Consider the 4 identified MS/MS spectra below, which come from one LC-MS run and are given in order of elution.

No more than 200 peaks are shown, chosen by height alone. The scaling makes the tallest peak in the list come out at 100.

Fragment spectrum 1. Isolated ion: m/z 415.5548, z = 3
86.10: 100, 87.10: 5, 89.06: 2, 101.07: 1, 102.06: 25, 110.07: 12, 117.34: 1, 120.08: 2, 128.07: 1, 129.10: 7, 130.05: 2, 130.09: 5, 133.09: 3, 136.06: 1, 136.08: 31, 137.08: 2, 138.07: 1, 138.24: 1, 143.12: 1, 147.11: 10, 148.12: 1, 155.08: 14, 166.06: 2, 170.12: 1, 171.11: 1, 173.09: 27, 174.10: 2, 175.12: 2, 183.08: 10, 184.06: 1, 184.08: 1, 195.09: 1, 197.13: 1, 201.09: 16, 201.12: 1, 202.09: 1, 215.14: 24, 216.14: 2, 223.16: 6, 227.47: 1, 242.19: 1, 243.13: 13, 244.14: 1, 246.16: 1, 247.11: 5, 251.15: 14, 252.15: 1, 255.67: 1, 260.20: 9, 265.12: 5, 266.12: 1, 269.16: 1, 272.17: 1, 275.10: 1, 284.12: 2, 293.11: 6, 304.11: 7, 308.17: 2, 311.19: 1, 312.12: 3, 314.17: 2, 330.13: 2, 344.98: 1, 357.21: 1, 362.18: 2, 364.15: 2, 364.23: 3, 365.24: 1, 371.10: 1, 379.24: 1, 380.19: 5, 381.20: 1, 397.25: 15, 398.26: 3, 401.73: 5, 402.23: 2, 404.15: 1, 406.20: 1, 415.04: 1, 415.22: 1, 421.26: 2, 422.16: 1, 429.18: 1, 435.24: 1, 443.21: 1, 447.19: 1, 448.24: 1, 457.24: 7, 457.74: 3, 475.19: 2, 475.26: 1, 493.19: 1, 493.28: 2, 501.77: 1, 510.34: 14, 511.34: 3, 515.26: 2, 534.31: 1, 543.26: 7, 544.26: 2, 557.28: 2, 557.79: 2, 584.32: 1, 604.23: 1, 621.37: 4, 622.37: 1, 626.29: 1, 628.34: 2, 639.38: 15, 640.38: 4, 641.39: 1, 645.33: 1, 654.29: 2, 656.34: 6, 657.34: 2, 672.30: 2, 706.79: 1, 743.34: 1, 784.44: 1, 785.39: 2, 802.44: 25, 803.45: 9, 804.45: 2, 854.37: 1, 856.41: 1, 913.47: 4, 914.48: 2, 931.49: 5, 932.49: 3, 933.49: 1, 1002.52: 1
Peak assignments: 147.11 is y(1) +K, 260.20 is y(2) +I, 397.25 is y(3) +H, 510.34 is y(4) +I, 255.67 is y(4)^2, 639.38 is y(5) +E, 802.44 is y(6) +Y, 401.73 is y(6)^2, 931.49 is y(7) +E, 1002.52 is y(8) +A, 501.77 is y(8)^2, 243.13 is b(2) +IE, 314.17 is b(3) +A, 443.21 is b(4) +E, 129.10 is y(1)-18, 130.09 is y(1)-17, 242.19 is y(2)-18, 379.24 is y(3)-18, 621.37 is y(5)-18, 311.19 is y(5)-18^2, 784.44 is y(6)-18, 913.47 is y(7)-18, 457.24 is y(7)-18^2, 557.28 is y(9)-18^2, 215.14 is a(2), 173.09 is int EA-28, 183.08 is int EA-18, 201.09 is int EA, 223.16 is int IH-28, 251.15 is int IH, 265.12 is int EY-28, 275.10 is int EY-18, 293.11 is int EY, 312.12 is int EAE-18, 330.13 is int EAE, 362.18 is int EIH-18, 364.15 is int AEY, 364.23 is int IHI, 380.19 is int EIH, 406.20 is int YEI, 493.19 is int EAEY, 493.28 is int EIHI, 543.26 is int YEIH, 86.10 is immonium L/I, 102.06 is immonium E, 110.07 is immonium H, 136.08 is immonium Y, 87.10 is immonium L/I+i, 137.08 is immonium Y+i, 148.12 is y(1)+i, 174.10 is int EA-28+i, 184.08 is int EA-18+i, 202.09 is int EA+i, 216.14 is a(2)+i, 244.14 is b(2)+i, 252.15 is int IH+i, 266.12 is int EY-28+i, 365.24 is int IHI+i, 381.20 is int EIH+i, 398.26 is y(3)+i, 402.23 is y(6)^2+i, 457.74 is y(7)-18^2+i, 511.34 is y(4)+i, 544.26 is int YEIH+i, 557.79 is y(9)-18^2+i, 622.37 is y(5)-18+i, 640.38 is y(5)+i, 641.39 is y(5)+2i, 803.45 is y(6)+i, 804.45 is y(6)+2i, 914.48 is y(7)-18+i, 932.49 is y(7)+i
Top hit: IEAEYEIHIK
Certainty: high

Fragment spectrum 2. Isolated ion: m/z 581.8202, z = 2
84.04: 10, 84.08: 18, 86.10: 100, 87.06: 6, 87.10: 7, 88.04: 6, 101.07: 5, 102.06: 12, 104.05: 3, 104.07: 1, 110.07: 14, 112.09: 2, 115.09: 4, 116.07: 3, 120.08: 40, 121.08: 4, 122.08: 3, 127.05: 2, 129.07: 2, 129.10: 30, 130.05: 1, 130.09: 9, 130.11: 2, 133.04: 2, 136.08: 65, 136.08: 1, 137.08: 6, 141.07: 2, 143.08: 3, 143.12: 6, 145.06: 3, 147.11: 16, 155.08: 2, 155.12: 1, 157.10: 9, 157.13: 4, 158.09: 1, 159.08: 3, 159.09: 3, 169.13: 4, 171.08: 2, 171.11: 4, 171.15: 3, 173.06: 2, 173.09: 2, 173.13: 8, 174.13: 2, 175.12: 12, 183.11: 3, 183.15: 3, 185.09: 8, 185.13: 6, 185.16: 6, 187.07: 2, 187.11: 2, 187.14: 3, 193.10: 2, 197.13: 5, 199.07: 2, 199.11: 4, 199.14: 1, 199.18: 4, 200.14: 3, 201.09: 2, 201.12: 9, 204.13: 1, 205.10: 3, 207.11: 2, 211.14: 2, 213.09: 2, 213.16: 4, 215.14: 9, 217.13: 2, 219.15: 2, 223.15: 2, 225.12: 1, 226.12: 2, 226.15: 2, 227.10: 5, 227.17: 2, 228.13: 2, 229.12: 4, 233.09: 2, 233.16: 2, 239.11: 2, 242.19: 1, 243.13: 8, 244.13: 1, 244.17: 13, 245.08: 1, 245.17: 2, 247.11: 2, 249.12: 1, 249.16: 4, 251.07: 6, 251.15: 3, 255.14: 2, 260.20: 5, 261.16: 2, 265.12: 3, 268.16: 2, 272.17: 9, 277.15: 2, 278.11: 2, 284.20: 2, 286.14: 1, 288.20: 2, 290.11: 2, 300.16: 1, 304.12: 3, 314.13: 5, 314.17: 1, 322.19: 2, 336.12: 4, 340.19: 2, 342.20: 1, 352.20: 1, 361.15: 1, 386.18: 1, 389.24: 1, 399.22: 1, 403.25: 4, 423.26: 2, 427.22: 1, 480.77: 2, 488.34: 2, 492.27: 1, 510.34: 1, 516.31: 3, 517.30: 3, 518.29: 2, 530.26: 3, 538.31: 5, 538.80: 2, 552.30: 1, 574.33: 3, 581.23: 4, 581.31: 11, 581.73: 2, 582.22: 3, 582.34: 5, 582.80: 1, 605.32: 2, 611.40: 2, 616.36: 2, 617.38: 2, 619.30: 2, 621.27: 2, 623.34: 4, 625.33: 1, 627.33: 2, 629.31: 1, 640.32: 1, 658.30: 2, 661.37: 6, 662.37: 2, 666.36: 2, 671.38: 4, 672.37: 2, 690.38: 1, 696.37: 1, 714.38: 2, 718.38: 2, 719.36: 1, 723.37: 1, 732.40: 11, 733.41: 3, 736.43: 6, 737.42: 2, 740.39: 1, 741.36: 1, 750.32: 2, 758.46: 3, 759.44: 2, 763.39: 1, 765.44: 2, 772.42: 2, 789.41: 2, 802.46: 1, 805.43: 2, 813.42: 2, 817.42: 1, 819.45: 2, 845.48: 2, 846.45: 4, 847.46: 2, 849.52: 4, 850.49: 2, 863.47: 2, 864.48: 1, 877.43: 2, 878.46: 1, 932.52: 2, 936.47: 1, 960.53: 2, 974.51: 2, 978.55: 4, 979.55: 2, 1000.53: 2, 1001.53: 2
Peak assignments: 147.11 is y(1) +K, 260.20 is y(2) +L, 423.26 is y(3) +Y, 552.30 is y(4) +E, 623.34 is y(5) +A, 736.43 is y(6) +L, 978.55 is y(8) +EL, 538.31 is y(9)^2 +P, 185.09 is b(2) +SP, 314.13 is b(3) +E, 427.22 is b(4) +L, 129.10 is y(1)-18, 130.09 is y(1)-17, 242.19 is y(2)-18, 960.53 is y(8)-18, 480.77 is y(8)-18^2, 157.10 is a(2), 286.14 is a(3), 399.22 is a(4), 314.17 is int LAE, 340.19 is int PEL, 84.04 is immonium E-18, 84.08 is immonium K-17, 86.10 is immonium L/I, 102.06 is immonium E, 136.08 is immonium Y, 87.10 is immonium L/I+i, 130.11 is y(1)-18+i, 137.08 is immonium Y+i, 538.80 is y(9)^2+i, 979.55 is y(8)+i
Top hit: SPELLAEYLK
Certainty: high

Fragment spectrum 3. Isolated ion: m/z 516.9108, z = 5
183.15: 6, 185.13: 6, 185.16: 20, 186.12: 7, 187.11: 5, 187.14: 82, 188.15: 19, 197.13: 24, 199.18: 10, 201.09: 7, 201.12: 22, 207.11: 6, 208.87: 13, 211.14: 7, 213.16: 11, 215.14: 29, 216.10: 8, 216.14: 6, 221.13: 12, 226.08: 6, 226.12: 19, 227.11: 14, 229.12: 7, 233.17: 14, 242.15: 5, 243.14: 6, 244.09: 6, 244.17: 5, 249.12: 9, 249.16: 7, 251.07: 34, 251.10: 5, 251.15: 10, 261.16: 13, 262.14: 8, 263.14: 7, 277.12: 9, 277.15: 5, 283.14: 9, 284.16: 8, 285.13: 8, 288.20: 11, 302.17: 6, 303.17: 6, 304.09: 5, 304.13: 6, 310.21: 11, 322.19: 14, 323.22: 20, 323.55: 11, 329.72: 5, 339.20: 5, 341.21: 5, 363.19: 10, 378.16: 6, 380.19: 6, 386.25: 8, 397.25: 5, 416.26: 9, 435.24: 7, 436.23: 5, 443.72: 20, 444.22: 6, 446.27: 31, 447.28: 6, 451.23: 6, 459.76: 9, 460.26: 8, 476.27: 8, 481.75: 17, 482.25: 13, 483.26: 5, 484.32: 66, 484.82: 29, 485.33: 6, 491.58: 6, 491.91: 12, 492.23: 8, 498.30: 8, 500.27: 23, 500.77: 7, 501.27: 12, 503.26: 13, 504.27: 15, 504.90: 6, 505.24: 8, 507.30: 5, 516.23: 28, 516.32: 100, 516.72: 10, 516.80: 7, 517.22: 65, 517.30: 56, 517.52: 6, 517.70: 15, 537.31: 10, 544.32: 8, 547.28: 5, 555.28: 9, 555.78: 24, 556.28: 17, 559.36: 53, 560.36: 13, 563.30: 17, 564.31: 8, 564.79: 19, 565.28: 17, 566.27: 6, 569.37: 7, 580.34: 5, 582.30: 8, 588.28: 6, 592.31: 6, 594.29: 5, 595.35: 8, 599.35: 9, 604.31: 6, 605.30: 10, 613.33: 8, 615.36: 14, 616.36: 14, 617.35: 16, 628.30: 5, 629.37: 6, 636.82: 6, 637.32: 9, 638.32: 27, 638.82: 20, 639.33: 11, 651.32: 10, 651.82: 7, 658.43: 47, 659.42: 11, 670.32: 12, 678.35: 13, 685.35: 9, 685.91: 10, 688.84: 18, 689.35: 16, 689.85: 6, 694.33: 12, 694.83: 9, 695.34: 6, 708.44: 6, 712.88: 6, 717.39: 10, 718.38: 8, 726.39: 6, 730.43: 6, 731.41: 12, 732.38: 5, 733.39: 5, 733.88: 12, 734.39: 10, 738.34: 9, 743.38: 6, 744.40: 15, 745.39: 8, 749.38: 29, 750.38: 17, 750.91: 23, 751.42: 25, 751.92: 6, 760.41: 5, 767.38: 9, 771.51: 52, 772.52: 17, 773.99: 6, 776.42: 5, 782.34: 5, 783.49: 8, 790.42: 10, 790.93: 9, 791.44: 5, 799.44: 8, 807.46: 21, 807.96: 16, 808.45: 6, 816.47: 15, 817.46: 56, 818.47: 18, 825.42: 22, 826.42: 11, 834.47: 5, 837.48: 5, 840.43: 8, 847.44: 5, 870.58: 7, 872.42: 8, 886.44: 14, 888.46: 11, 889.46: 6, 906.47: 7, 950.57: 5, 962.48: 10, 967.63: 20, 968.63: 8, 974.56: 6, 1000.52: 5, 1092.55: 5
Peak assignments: 446.27 is y(4), 559.36 is y(5) +L, 658.43 is y(6) +V, 329.72 is y(6)^2, 771.51 is y(7) +L, 870.58 is y(8) +V, 967.63 is y(9) +P, 484.32 is y(9)^2, 323.22 is y(9)^3, 569.37 is y(11)^2 +GI, 773.99 is y(15)^2, 244.09 is b(2) +NE, 906.47 is b(8), 750.91 is b(14)^2, 807.46 is b(15)^2 +I, 226.08 is b(2)-18, 760.41 is b(7)-17, 888.46 is b(8)-18, 216.10 is a(2), 242.15 is int LAG, 310.21 is int IPV, 339.20 is int PQL, 380.19 is int ELH, 483.26 is int EKPQ, 323.55 is y(9)^3+i, 447.28 is y(4)+i, 484.82 is y(9)^2+i, 485.33 is y(9)^2+2i, 560.36 is y(5)+i, 659.42 is y(6)+i, 751.42 is b(14)^2+i, 751.92 is b(14)^2+2i, 772.52 is y(7)+i, 807.96 is b(15)^2+i, 889.46 is b(8)-18+i, 968.63 is y(9)+i
Top hit: NELHGLLEKPQLAGIPVLVLGNKK
Certainty: fairly high

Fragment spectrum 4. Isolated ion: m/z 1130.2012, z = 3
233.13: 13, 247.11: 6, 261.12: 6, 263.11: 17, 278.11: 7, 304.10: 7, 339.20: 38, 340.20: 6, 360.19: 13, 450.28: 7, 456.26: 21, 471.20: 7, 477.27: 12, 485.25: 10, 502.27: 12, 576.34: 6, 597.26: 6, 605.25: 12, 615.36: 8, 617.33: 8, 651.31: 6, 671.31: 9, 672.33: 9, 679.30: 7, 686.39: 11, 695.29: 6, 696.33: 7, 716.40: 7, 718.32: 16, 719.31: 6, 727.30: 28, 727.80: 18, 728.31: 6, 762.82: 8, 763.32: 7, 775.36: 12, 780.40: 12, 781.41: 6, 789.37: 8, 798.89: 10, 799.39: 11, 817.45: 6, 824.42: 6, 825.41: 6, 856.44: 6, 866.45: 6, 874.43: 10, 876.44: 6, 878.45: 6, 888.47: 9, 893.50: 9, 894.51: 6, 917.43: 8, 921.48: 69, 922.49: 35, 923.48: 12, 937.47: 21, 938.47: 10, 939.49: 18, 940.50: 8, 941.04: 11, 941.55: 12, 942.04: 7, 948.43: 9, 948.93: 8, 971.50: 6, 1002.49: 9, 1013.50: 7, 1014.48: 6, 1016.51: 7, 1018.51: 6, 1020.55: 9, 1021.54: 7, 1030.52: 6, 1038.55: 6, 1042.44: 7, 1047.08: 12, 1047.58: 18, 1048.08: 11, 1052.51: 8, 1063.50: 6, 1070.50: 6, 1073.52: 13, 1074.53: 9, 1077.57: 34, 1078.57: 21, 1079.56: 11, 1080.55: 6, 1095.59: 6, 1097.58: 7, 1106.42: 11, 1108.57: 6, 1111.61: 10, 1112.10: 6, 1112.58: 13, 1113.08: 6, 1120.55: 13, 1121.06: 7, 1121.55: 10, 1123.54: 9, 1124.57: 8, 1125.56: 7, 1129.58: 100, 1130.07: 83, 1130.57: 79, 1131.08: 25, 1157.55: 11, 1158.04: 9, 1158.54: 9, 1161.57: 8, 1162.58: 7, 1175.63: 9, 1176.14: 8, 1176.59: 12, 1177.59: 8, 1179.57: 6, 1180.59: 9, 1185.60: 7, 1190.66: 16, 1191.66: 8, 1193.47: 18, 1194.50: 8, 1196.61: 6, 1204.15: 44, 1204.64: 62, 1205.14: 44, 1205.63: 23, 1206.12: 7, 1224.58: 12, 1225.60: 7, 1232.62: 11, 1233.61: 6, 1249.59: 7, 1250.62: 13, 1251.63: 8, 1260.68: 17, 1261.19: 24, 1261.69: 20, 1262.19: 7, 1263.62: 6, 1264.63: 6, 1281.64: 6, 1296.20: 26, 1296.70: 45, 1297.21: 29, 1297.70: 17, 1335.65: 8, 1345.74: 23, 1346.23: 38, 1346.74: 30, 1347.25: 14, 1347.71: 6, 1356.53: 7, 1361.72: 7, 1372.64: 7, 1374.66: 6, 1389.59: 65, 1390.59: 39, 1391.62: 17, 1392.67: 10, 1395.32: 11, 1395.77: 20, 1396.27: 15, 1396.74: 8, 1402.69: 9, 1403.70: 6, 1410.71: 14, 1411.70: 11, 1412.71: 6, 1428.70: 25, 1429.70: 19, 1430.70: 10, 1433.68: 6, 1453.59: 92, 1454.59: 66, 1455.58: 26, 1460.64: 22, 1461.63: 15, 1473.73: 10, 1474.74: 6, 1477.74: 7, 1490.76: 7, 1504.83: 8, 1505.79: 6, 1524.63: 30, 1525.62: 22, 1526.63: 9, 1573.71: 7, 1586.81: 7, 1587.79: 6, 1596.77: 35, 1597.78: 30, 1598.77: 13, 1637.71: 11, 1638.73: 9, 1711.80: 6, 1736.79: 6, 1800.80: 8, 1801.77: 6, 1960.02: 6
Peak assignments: 485.25 is y(3) +YFR, 671.31 is y(5) +GE, 1106.42 is y(9), 1193.47 is y(10) +S, 1356.53 is y(11) +Y, 1453.59 is y(12) +P, 727.30 is y(12)^2, 1524.63 is y(13) +A, 762.82 is y(13)^2, 1637.71 is y(14) +L, 1800.80 is y(15) +Y, 477.27 is b(4), 576.34 is b(5) +V, 1108.57 is b(11), 1179.57 is b(12) +A, 1250.62 is b(13) +A, 1347.71 is b(14) +P, 597.26 is y(4)-17, 1042.44 is y(9)-64, 1389.59 is y(12)-64, 1573.71 is y(14)-64, 247.11 is b(2)-18, 360.19 is b(3)-18, 716.40 is b(7)-18, 817.45 is b(8)-18, 888.47 is b(9)-18, 1161.57 is b(12)-18, 1232.62 is b(13)-18, 339.20 is int PLQ, 502.27 is int PLQY, 686.39 is int PLQYLA, 340.20 is int PLQ+i, 727.80 is y(12)^2+i, 763.32 is y(13)^2+i, 1162.58 is b(12)-18+i, 1251.63 is b(13)+i, 1390.59 is y(12)-64+i, 1454.59 is y(12)+i, 1455.58 is y(12)+2i, 1525.62 is y(13)+i, 1526.63 is y(13)+2i, 1638.73 is y(14)+i
Top hit: YTIVVSATASDAAPLQYLAPYSGC(+57.02)AM(+15.99)GEYFR
Certainty: fairly high

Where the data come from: Material from Pocillopora acuta was analysed. The study asks which coral proteins change at the onset of metamorphosis, from swimming planula to the metamorphosis-committed settler (stage 4). Pools of larvae from distinct brooding Pocillopora acuta parent colonies were sampled at both stages to consider maternal carry-over effects. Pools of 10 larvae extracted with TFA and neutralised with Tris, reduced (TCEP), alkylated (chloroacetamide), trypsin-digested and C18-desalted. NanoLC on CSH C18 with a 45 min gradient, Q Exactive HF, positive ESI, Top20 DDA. Conditions of this sample: material: whole larvae (pool of 10); time: stage 4 settler. Digestion protease: trypsin. Precursors were fragmented using HCD; instrument: Q Exactive HF.